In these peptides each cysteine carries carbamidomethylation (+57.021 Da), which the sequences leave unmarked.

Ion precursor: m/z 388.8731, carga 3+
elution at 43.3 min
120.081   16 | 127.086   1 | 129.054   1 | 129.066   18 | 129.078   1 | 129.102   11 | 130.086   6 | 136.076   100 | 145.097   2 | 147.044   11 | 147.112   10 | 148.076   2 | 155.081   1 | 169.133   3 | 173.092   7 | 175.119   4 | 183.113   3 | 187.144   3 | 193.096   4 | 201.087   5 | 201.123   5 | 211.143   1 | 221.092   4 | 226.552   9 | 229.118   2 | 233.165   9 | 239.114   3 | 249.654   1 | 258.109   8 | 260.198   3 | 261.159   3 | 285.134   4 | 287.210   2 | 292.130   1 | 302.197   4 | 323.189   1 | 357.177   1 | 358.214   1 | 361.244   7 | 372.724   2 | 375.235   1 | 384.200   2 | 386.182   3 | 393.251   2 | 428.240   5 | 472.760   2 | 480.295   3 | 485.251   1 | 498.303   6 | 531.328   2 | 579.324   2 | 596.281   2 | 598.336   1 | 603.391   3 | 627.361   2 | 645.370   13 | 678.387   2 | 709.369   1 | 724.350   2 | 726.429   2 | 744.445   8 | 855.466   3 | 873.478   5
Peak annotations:
immonium F: 120.081
int(GA): 129.066
y1-H2O: 129.102
y1-NH3: 130.086
immonium Y: 136.076
y1: 147.112
int(AE-CO): 173.092
a2: 193.096
int(AE): 201.087
int(EV-CO): 201.123
b2: 221.092
int(EV): 229.118
int(HT): 239.114
y4++: 249.654
int(GAE): 258.109
y2: 260.198
int(FH): 285.134
b3: 292.130
y5++: 323.189
int(GAEV): 357.177
y3: 361.244
y6++: 372.724
int(VFH): 384.200
int(FHT): 386.182
y7-H2O++: 428.240
y8++: 472.760
y4-H2O: 480.295
int(VFHT): 485.251
y4: 498.303
y5-H2O: 627.361
y5: 645.370
y6-H2O: 726.429
y6: 744.445
y7-H2O: 855.466
y7: 873.478
Peptide matches: {"YGAEVFHTLK": 0.99}
Modifications: none | Elemental formula: C55H81N13O15 | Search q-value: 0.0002 | Source protein: Enolase (eno, A0ABX5QSN3) | Position in protein: 182-191 | Precursor neutral mass: 1163.597 Da | Order not fixed by the main ion series: Y1-G2

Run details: The sample was obtained from Fervidobacterium changbaicum. Enzyme used for proteolysis: trypsin. For these measurements the instrument was Orbitrap Exploris 480.